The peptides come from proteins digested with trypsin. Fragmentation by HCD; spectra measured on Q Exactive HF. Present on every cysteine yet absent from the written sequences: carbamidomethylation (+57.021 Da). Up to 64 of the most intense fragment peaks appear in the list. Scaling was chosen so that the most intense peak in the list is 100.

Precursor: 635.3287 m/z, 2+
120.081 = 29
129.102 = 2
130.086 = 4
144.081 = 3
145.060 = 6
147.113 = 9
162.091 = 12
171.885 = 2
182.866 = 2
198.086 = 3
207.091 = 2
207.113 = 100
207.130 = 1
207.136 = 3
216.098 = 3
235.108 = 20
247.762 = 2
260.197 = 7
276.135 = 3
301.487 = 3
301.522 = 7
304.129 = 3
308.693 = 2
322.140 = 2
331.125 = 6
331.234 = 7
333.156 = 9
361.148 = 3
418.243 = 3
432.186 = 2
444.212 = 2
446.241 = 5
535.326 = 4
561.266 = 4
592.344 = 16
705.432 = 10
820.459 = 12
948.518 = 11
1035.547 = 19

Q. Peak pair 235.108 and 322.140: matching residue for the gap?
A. Gap of 87.032 observed, consistent with residue mass 87.032 for serine (S).

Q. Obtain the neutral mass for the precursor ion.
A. Evaluating 2 × (m/z − 1.00728) gives 1268.643 Da.

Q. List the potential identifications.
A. SFSGADLGGFAIK [high]

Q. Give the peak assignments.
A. a2 207.113, imm F 120.081, b2 235.108, y11 1035.547, y6 592.344, y8 820.459, y10 948.518, y7 705.432, internal-GGFA 333.156, y1 147.113, y3 331.234, y2 260.197, internal-SG 145.060, internal-SGAD 331.125, y5 535.326, y1-NH3 130.086, internal-SGA-H2O 198.086, b4-H2O 361.148, internal-SGA 216.098, internal-GFA 276.135, b3-H2O 304.129, y1-H2O 129.102, b3 322.140, b5-H2O 432.186

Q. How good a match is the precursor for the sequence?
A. A theoretical m/z of 635.3273 puts the error at +2.2 ppm.